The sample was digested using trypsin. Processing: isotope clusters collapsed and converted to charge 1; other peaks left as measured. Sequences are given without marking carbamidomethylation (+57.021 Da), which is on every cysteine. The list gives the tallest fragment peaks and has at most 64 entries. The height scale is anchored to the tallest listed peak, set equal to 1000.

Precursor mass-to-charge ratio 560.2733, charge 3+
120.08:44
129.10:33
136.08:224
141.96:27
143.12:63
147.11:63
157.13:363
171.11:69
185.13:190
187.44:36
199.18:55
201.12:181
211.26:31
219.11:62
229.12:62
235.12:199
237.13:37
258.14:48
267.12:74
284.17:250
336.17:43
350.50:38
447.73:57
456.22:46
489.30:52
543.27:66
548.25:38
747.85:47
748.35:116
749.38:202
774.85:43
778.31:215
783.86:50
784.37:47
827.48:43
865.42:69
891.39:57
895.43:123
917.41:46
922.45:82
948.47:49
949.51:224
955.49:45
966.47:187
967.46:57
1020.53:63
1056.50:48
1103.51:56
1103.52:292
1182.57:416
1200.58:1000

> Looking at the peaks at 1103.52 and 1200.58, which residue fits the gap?
The match is proline (P): gap 97.06, residue mass 97.05.

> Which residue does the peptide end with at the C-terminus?
Lysine (K)

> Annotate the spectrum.
120.08 is imm. F, 129.10 is y1-18, 136.08 is imm. Y, 147.11 is y1, 157.13 is a2, 185.13 is b2, 235.12 is int(PH), 284.17 is y2, 336.17 is int(PHT), 456.22 is y4, 543.27 is y9-18(2+), 747.85 is y12(2+), 774.85 is y13-17(2+), 865.42 is y7, 948.47 is y8-18, 966.47 is y8, 1103.52 is y9, 1182.57 is y10-18, 1200.58 is y10

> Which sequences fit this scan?
LAYMPHTYFVGDHK
Confidence: 99%

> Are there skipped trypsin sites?
It has none.

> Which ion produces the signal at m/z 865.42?
Identity of m/z 865.42: y7 - the last 7 residues (YFVGDHK), charge 1+.

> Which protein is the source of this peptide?
protein O-GlcNAc transferase (LOC113498372, A0A7E5W1N0, Trichoplusia ni), residues 721 to 734.

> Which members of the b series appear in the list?
b2.